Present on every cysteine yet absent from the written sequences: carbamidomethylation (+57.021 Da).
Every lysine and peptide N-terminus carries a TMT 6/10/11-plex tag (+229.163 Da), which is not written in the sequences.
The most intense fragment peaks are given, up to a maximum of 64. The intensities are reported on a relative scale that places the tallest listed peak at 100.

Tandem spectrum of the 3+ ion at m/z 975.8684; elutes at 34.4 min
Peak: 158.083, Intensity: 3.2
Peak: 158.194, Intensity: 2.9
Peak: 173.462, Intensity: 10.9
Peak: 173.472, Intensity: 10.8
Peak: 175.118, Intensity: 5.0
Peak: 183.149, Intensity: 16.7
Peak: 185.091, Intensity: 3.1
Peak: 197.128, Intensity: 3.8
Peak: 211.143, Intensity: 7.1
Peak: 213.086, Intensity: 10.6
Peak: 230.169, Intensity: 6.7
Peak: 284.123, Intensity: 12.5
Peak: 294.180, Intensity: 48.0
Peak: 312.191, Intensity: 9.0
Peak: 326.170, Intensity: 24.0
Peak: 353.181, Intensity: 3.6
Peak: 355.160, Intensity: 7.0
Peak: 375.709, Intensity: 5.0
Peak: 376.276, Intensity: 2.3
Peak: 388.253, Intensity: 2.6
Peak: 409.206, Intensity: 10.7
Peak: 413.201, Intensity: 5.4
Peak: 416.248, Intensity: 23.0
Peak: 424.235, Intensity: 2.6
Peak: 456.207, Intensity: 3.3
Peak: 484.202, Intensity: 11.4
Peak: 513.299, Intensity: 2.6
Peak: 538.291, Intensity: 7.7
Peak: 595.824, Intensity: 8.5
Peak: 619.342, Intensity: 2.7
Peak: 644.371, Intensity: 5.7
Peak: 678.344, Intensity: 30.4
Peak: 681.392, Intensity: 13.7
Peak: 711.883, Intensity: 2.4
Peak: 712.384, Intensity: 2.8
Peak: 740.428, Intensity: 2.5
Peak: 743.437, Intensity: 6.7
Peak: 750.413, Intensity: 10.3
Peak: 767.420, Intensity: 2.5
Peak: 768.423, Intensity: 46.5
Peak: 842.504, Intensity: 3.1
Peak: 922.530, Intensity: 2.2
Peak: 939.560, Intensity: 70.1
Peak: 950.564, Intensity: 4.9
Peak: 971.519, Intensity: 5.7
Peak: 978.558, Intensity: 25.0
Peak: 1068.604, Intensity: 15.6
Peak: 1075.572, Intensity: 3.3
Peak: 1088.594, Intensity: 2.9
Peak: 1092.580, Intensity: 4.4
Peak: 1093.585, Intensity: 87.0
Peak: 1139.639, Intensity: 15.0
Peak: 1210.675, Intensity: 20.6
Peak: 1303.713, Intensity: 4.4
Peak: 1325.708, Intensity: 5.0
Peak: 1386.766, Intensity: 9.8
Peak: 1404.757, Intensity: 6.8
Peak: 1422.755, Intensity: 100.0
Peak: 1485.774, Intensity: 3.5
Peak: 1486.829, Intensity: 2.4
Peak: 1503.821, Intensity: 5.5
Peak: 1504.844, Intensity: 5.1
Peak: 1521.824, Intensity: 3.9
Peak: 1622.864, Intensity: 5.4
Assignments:
175.118	y1
183.149	int. PI-CO
185.091	int. SP
197.128	int. VP
211.143	int. PI
213.086	int. DP
230.169	cleaved tag
284.123	int. PDA
294.180	int. PIT-H2O
312.191	int. PIT
326.170	int. PID
353.181	int. PPAS
355.160	int. PDAA
388.253	a1
413.201	int. SPID
416.248	b1
484.202	int. PDAAE
513.299	b2
644.371	y5
681.392	b4
711.883	y13++
712.384	y13++ isotope
740.428	a5
743.437	y6
750.413	b5-H2O
768.423	b5
842.504	y7
922.530	y8-NH3
939.560	y8
950.564	a7
978.558	b7
1068.604	y9
1075.572	b8-H2O
1093.585	b8
1139.639	y10
1210.675	y11
1303.713	b10
1325.708	y12
1386.766	b11-H2O
1404.757	b11
1422.755	y13
1503.821	b12
1521.824	y14
1622.864	y15
Matches: {"WPPASPIDPITVPDAAEPVVQELVR": "very high"}
Chemical formula: C132[13C]4H214N31[15N]O39
Calculated mass: 2924.5850 Da
Precursor mass error: -0.6 ppm
Share of listed intensity explained: 84%
Bond coverage: 18 of 24
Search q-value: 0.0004
Species: Chaetomium thermophilum
Measured neutral mass: 2924.583 Da
Residues the ladder does not order: P3-A4, P6-I7, P9-I10, Q21-V24

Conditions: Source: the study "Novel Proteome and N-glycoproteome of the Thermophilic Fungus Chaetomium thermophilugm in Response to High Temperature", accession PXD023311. Sampled organism(s): Thermochaetoides thermophila. Conditions of this sample: strain: CGMCC 3.17990; material: mycelium; medium: CCM medium; time: 3 days growth; temperature: 30, 50 and 55 °C mixed in one TMT set; fraction: 2. The enzyme used for digestion was trypsin. Fragment spectra were generated by HCD and measured on Q Exactive Plus.